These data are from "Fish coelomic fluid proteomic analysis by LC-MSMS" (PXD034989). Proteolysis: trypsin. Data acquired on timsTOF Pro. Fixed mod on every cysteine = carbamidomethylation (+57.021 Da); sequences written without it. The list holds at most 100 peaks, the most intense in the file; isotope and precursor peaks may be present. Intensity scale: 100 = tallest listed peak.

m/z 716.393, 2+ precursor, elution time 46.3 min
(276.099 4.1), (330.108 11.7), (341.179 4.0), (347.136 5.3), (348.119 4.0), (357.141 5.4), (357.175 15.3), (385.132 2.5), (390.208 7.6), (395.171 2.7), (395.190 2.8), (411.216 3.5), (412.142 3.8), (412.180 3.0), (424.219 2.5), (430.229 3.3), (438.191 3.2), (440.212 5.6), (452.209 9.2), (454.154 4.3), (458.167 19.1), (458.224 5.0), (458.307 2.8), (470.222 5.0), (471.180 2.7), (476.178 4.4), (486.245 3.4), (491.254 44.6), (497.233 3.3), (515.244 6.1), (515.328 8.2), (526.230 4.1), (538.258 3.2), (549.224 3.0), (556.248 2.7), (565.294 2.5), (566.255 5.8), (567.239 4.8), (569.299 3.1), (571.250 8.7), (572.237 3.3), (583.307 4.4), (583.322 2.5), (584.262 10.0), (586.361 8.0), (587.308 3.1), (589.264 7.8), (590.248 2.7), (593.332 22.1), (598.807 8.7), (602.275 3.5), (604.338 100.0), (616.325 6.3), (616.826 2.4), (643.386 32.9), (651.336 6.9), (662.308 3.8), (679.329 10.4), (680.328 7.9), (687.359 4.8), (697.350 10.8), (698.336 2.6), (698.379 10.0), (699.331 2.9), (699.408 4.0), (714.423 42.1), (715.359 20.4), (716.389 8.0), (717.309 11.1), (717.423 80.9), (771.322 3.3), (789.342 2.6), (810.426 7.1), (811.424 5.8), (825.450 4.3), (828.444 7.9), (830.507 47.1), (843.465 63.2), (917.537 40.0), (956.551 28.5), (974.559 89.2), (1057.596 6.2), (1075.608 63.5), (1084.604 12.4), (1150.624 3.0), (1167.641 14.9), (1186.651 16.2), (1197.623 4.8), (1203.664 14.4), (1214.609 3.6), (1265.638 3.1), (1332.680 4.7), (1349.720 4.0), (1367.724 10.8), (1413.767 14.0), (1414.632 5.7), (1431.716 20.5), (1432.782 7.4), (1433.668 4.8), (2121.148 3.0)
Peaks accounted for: 357.175 -> b3, 390.208 -> y3, 430.229 -> a4, 440.212 -> b4-H2O, 458.224 -> b4, 491.254 -> y4, 497.233 -> b5-H2O, 515.244 -> b5, 584.262 -> b6-H2O, 587.308 -> y5-NH3, 593.332 -> y11-H2O++, 602.275 -> b6, 604.338 -> y5, 651.336 -> y12-NH3++, 697.350 -> b7-H2O, 698.336 -> b7-NH3, 699.408 -> y6-H2O, 716.389 -> p++, 810.426 -> b8-H2O, 811.424 -> b8-H2O M+1, 828.444 -> b8, 830.507 -> y7, 917.537 -> y8, 956.551 -> y9-H2O, 974.559 -> y9, 1057.596 -> y10-H2O, 1075.608 -> y10, 1203.664 -> y11
Match: LDQTGSLIITNTR
Probability: 0.99
Intensity explained: 47%
Cleavages seen: 8 of 12
Precursor neutral mass: 1430.771 Da
Order not shown by the fragments: L1-D2, N11-R13
Likely co-fragmented peptide: EAM(ox)QLEAGAGVAIR/2 at m/z 716.37, with 348.119 -> b3, 458.307 -> y4, 476.178 -> b4, 515.328 -> y5, 586.361 -> y6, 589.264 -> b5, 643.386 -> y7, 714.423 -> y8, 789.342 -> b7, 843.465 -> y9, 1084.604 -> y11